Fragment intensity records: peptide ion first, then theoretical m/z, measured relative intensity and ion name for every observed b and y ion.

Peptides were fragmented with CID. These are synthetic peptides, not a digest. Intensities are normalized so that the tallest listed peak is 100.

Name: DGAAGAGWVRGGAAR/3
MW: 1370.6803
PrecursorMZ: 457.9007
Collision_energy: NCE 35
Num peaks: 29
159.100 1 y3²⁺
173.056 12 b2
175.119 1 y1
216.122 4 y5²⁺
244.093 32 b3
246.156 1 y2
294.172 4 y6²⁺
315.130 22 b4
317.193 1 y3
343.706 7 y7²⁺
372.151 3 b5
374.215 1 y4
431.236 5 y5
436.746 8 y8²⁺
443.188 10 b6
465.257 29 y9²⁺
471.233 3 b10²⁺
499.744 2 b11²⁺
500.775 14 y10²⁺
529.286 100 y11²⁺
563.773 1 b13²⁺
564.805 94 y12²⁺
587.337 1 y6
599.292 1 b14²⁺
600.323 14 y13²⁺
628.834 1 y14²⁺
686.289 1 b8
686.406 1 y7
785.358 1 b9

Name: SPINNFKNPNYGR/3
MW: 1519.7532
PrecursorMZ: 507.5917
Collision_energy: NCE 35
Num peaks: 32
175.119 1 y1
185.092 6 b2
198.106 1 y3²⁺
232.140 3 y2
255.127 1 y4²⁺
298.176 6 b3
303.653 45 y5²⁺
360.675 6 y6²⁺
395.204 16 y3
401.216 3 b7²⁺
412.219 5 b4
424.722 11 y7²⁺
458.238 8 b8²⁺
498.257 23 y8²⁺
509.247 1 y4
526.262 4 b5
555.278 33 y9²⁺
563.786 3 b10²⁺
606.299 43 y5
612.299 100 y10²⁺
645.317 2 b11²⁺
668.841 81 y11²⁺
673.330 9 b6
717.368 6 y12²⁺
720.342 15 y6
801.425 16 b7
848.437 1 y7
915.468 8 b8
995.506 1 y8
1012.521 1 b9
1109.549 1 y9
1126.564 1 b10

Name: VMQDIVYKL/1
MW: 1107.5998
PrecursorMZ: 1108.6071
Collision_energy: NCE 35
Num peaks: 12
359.175 9 b3
423.260 19 y3
474.202 36 b4
522.329 39 y4
587.286 80 b5
635.413 32 y5
686.354 100 b6
750.440 49 y6
849.417 82 b7
878.498 15 y7
977.512 41 b8
1009.539 4 y8

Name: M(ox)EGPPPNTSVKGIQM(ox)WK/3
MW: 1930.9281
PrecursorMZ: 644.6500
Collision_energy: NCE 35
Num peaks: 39
277.085 9 b2
333.192 1 y2
334.107 7 b3
361.189 1 y5²⁺
389.699 1 y6²⁺
431.159 1 b4
453.747 2 y7²⁺
480.228 1 y3
503.281 1 y8²⁺
528.212 1 b5
546.797 2 y9²⁺
597.321 3 y10²⁺
606.290 1 b12²⁺
608.286 12 y4
654.342 1 y11²⁺
662.832 1 b13²⁺
702.869 7 y12²⁺
721.370 1 y5
726.861 1 b14²⁺
739.308 1 b7
751.395 19 y13²⁺
778.392 5 y6
799.922 99 y14²⁺
800.379 99 b15²⁺
828.432 100 y15²⁺
840.356 1 b8
892.954 7 y16²⁺
893.419 7 b16²⁺
906.487 1 y7
927.388 1 b9
1005.555 1 y8
1026.456 1 b10
1092.587 1 y9
1193.635 1 y10
1211.573 1 b12
1307.678 1 y11
1324.657 1 b13
1404.730 1 y12
1501.783 1 y13

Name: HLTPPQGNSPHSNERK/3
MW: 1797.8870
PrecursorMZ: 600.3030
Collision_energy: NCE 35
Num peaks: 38
251.150 22 b2
303.214 2 y2
317.169 1 y5²⁺
352.198 7 b3
385.699 1 y6²⁺
432.257 1 y3
434.225 4 y7²⁺
449.251 1 b4
477.741 1 y8²⁺
515.259 1 b10²⁺
534.763 3 y9²⁺
546.299 3 y4
546.303 3 b5
563.273 2 y10²⁺
583.789 4 b11²⁺
627.303 1 y11²⁺
627.305 1 b12²⁺
633.331 4 y5
674.362 1 b6
675.829 5 y12²⁺
684.326 1 b13²⁺
724.355 66 y13²⁺
731.383 1 b7
748.847 3 b14²⁺
770.390 1 y6
774.879 100 y14²⁺
826.898 1 b15²⁺
831.421 17 y15²⁺
845.426 1 b8
867.443 2 y7
932.458 2 b9
954.475 1 y8
1029.511 1 b10
1068.518 1 y9
1125.540 1 y10
1253.598 1 y11
1253.602 1 b12
1350.651 1 y12

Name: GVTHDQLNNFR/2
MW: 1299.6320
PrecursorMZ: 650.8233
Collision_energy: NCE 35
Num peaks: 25
255.619 1 b5²⁺
258.145 1 b3
322.187 7 y2
332.182 1 y5²⁺
376.190 1 b7²⁺
395.204 8 b4
396.212 1 y6²⁺
436.230 9 y3
490.233 1 b9²⁺
510.231 23 b5
522.255 89 y8²⁺
550.273 28 y4
563.767 9 b10²⁺
572.778 100 y9²⁺
622.313 3 y10²⁺
638.289 8 b6
663.357 19 y5
751.373 10 b7
791.416 39 y6
865.416 5 b8
906.443 60 y7
979.459 4 b9
1043.502 12 y8
1126.528 7 b10
1144.549 4 y9

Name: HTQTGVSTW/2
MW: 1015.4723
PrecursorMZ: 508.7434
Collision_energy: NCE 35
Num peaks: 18
205.097 30 y1
239.114 1 b2
263.124 1 b5²⁺
306.145 11 y2
312.659 1 b6²⁺
356.175 1 b7²⁺
367.172 2 b3
393.177 70 y3
406.698 2 b8²⁺
468.220 4 b4
492.245 3 y4
525.242 2 b5
549.267 3 y5
624.310 100 b6
650.314 3 y6
711.342 12 b7
778.373 1 y7
812.390 40 b8

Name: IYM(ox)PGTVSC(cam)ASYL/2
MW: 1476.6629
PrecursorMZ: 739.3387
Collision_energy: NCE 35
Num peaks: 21
277.155 1 b2
295.165 2 y2
382.197 3 y3
424.190 13 b3
453.234 2 y4
521.243 1 b4
578.264 3 b5
613.265 7 y5
679.312 19 b6
700.297 100 y6
778.380 94 b7
799.365 20 y7
865.412 6 b8
900.413 4 y8
957.435 1 y9
1025.443 3 b9
1054.487 40 y10
1096.480 4 b10
1183.512 7 b11
1201.523 1 y11
1346.576 2 b12

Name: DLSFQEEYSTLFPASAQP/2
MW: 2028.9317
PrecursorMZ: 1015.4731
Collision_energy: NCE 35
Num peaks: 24
316.150 1 b3
402.198 1 y4
463.219 1 b4
473.235 1 y5
570.288 57 y6
591.277 1 b5
717.357 100 y7
720.320 3 b6
830.441 10 y8
849.362 6 b7
931.488 7 y9
1099.458 5 b9
1181.584 6 y11
1200.505 9 b10
1310.626 3 y12
1313.590 84 b11
1439.669 1 y13
1460.658 82 b12
1628.748 3 b14
1714.796 1 y15
1715.780 2 b15
1786.817 6 b16
1914.876 2 b17
1914.912 2 y17

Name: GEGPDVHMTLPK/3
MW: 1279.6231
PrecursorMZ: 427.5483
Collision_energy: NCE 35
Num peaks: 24
147.113 1 y1
187.071 15 b2
244.093 2 b3
244.166 2 y2
295.173 1 y5²⁺
341.146 1 b4
346.654 1 b7²⁺
357.250 1 y3
363.702 1 y6²⁺
413.236 20 y7²⁺
456.173 3 b5
458.297 1 y4
470.750 1 y8²⁺
519.240 7 b10²⁺
519.276 7 y9²⁺
547.787 100 y10²⁺
567.766 1 b11²⁺
589.338 1 y5
612.308 1 y11²⁺
692.300 1 b7
726.397 1 y6
825.465 1 y7
1037.472 1 b10
1037.545 1 y9

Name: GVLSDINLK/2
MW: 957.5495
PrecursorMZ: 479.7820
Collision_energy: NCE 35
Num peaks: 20
147.113 1 y1
157.097 13 b2
244.166 1 y4²⁺
260.197 2 y2
270.181 20 b3
301.679 1 y5²⁺
345.195 1 y6²⁺
357.213 10 b4
374.240 6 y3
401.737 100 y7²⁺
451.271 6 y8²⁺
472.240 1 b5
487.324 9 y4
585.324 5 b6
602.351 20 y5
689.383 71 y6
699.367 2 b7
802.467 73 y7
812.451 3 b8
901.535 1 y8

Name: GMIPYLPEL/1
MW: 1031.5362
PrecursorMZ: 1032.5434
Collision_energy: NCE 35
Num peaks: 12
302.153 1 b3
358.197 9 y3
399.206 1 b4
471.281 4 y4
562.269 21 b5
634.345 1 y5
675.353 100 b6
731.397 52 y6
772.406 1 b7
844.482 5 y7
901.449 13 b8
975.522 1 y8

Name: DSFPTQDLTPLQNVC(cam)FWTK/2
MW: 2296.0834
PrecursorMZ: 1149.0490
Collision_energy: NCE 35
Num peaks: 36
350.135 1 b3
434.240 4 y3
447.187 1 b4
548.235 1 b5
581.308 4 y4
598.300 1 y9²⁺
646.826 1 y10²⁺
676.294 2 b6
697.350 1 y11²⁺
741.339 15 y5
791.321 2 b7
811.406 1 y13²⁺
840.407 5 y6
875.435 2 y14²⁺
904.405 6 b8
925.959 1 y15²⁺
954.450 13 y7
974.485 66 y16²⁺
1005.452 25 b9
1048.020 18 y17²⁺
1082.509 7 y8
1102.505 1 b10
1195.593 1 y9
1215.589 3 b11
1292.646 100 y10
1343.648 5 b12
1393.693 28 y11
1457.691 2 b13
1506.777 7 y12
1556.759 6 b14
1621.804 9 y13
1716.790 2 b15
1749.863 1 y14
1850.911 1 y15
1863.858 3 b16
1947.963 1 y16

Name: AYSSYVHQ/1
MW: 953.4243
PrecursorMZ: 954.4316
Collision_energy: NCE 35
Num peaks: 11
284.135 15 y2
322.140 1 b3
383.204 10 y3
409.172 1 b4
546.267 5 y4
572.235 3 b5
633.299 6 y5
671.304 9 b6
720.331 13 y6
808.362 100 b7
883.394 1 y7